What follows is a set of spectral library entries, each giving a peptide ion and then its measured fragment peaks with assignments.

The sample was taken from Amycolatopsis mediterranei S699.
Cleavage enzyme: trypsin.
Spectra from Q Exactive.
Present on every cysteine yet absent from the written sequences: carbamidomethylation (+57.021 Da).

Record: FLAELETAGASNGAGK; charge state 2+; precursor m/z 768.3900
mz[120.081]=49 imm F
mz[129.102]=17 y1-H2O+
mz[136.075]=7
mz[147.112]=10 y1+
mz[173.128]=9
mz[175.120]=5
mz[178.053]=10
mz[186.123]=8 y2-H2O+
mz[201.087]=27 AE internal
mz[201.122]=8
mz[204.134]=18 y2+
mz[207.889]=7
mz[207.913]=23
mz[210.025]=11
mz[233.164]=100 a2+
mz[240.134]=24
mz[243.108]=25 NGA internal
mz[243.132]=11 EL internal
mz[258.143]=17 y3-NH3+
mz[261.159]=81 b2+
mz[272.160]=9
mz[314.170]=31 LAE internal
mz[332.194]=60 b3+
mz[343.233]=19
mz[356.192]=6
mz[363.186]=8
mz[371.230]=31
mz[390.197]=6
mz[429.208]=6 y5-NH3+
mz[433.245]=10 a4+
mz[443.216]=9
mz[461.237]=31 b4+
mz[468.244]=6
mz[492.228]=7
mz[526.252]=7
mz[533.264]=29 y6+
mz[546.329]=7
mz[563.265]=8
mz[604.307]=9 y7+
mz[634.847]=9
mz[661.327]=71 y8+
mz[662.315]=26
mz[726.327]=38
mz[732.368]=47 y9+
mz[733.353]=18
mz[804.406]=6 b7+
mz[825.392]=26
mz[833.409]=77 y10+
mz[834.399]=21
mz[944.435]=10 y11-H2O+
mz[953.444]=18
mz[962.452]=60 y11+
mz[963.443]=30
mz[997.540]=11
mz[1067.501]=68
mz[1075.531]=50 y12+
mz[1166.571]=42
mz[1180.542]=6
mz[1181.579]=7
mz[1186.548]=8 y13-H2O+
mz[1204.558]=23 y13+
mz[1275.615]=35 y14+
mz[1276.601]=26
mz[1336.660]=17
Reliability: near certain, 99%

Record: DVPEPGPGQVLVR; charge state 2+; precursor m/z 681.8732
mz[101.071]=2 imm Q
mz[110.071]=1
mz[127.086]=1 PG-CO internal
mz[129.102]=4
mz[136.075]=7
mz[147.112]=1
mz[155.081]=4 PG internal
mz[175.118]=7 y1+
mz[178.053]=1
mz[187.107]=11 a2+
mz[199.107]=16 PE-CO internal
mz[209.323]=2
mz[210.025]=5
mz[215.102]=4 b2+
mz[227.102]=31 PE internal
mz[232.075]=1
mz[248.159]=1
mz[249.159]=4
mz[274.187]=1 y2+
mz[277.154]=1
mz[312.154]=3 b3+
mz[331.234]=1
mz[342.128]=1
mz[374.213]=3
mz[381.175]=3 PEPG internal
mz[382.206]=2 PGQV internal
mz[384.739]=11 y7++
mz[387.270]=3 y3+
mz[413.249]=4 y8++
mz[422.187]=3
mz[461.776]=100 y9++
mz[486.336]=2 y4+
mz[565.816]=3 y11-H2O++
mz[566.318]=3 y11-H2O++ M+1
mz[574.823]=7 y11++
mz[615.353]=3 y12-H2O++
mz[654.341]=2
mz[743.410]=3
mz[768.471]=7 y7+
mz[825.492]=10 y8+
mz[922.545]=58 y9+
mz[1045.532]=2
mz[1051.580]=4 y10+
mz[1115.449]=1
mz[1148.633]=9 y11+
mz[1185.484]=1
mz[1281.567]=1
Reliability: near certain, 99%

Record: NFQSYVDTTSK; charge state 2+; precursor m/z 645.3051
mz[101.071]=31 imm Q
mz[120.081]=59 imm F
mz[129.102]=14 y1-H2O+
mz[130.065]=12
mz[136.075]=6 imm Y
mz[147.112]=13 y1+
mz[157.133]=5
mz[165.102]=6
mz[175.086]=14
mz[175.119]=7
mz[178.053]=17
mz[185.128]=8
mz[186.087]=5
mz[187.143]=6
mz[191.118]=5
mz[208.543]=12
mz[210.025]=36
mz[215.139]=19
mz[217.097]=19
mz[233.149]=7
mz[234.123]=100 a2+
mz[234.145]=10 y2+
mz[244.128]=5
mz[262.117]=22 b2+
mz[276.166]=6
mz[283.138]=5
mz[299.171]=18
mz[301.149]=5
mz[313.149]=7
mz[316.124]=6
mz[334.140]=6
mz[335.192]=7 y3+
mz[373.152]=8 b3-NH3+
mz[373.207]=13
mz[382.205]=17
mz[390.176]=18 b3+
mz[396.223]=8
mz[400.220]=7
mz[414.229]=6
mz[429.211]=6
mz[436.240]=27 y4+
mz[444.243]=17
mz[462.255]=5
mz[479.255]=7
mz[483.016]=5
mz[497.269]=17
mz[551.268]=27 y5+
mz[593.285]=8
mz[593.779]=8
mz[610.357]=9
mz[628.365]=7
mz[650.331]=21 y6+
mz[651.333]=22
mz[813.399]=8 y7+
mz[814.399]=24
mz[830.433]=24
mz[900.421]=26 y8+
mz[901.436]=65
mz[1011.458]=17 y9-NH3+
mz[1012.466]=31
mz[1028.495]=6 y9+
mz[1029.497]=26
mz[1030.467]=5
mz[1186.535]=18
Reliability: near certain, 99%